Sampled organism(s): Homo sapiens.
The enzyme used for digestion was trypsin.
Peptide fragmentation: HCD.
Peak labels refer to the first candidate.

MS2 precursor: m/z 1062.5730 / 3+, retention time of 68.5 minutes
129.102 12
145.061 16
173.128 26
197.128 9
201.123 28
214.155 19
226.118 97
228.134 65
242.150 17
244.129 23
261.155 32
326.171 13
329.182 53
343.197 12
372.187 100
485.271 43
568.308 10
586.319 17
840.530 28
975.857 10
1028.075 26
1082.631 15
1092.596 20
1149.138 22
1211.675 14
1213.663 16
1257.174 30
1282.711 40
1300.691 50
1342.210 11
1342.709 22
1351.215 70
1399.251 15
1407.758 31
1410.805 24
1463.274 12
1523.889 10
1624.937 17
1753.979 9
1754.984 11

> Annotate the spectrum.
m/z 129.10: y1-H2O
m/z 145.06: b1
m/z 214.16: internal QL-CO
m/z 226.12: b2-H2O
m/z 228.13: internal VQ
m/z 242.15: internal QL
m/z 244.13: b2
m/z 329.18: internal KAE
m/z 343.20: internal QLT
m/z 372.19: b3
m/z 485.27: b4
m/z 568.31: b5-H2O
m/z 586.32: b5
m/z 840.53: y7
m/z 1028.08: y18++
m/z 1082.63: y9
m/z 1092.60: y19++
m/z 1149.14: y20++
m/z 1211.68: y10
m/z 1213.66: y21++
m/z 1257.17: y22++
m/z 1282.71: y11
m/z 1300.69: y23++
m/z 1342.21: y24-H2O++
m/z 1342.71: y24-NH3++
m/z 1351.22: y24++
m/z 1399.25: y25-NH3++
m/z 1407.76: y25++
m/z 1410.81: y12
m/z 1463.27: y26-NH3++
m/z 1523.89: y13
m/z 1624.94: y14
m/z 1753.98: y15
m/z 1754.98: y15 iso1

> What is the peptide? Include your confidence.
(+43.01)-TVQLTSSELESTLETLKAENQPIRDVLK - 99%

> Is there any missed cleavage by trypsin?
2, namely after K17 and R24.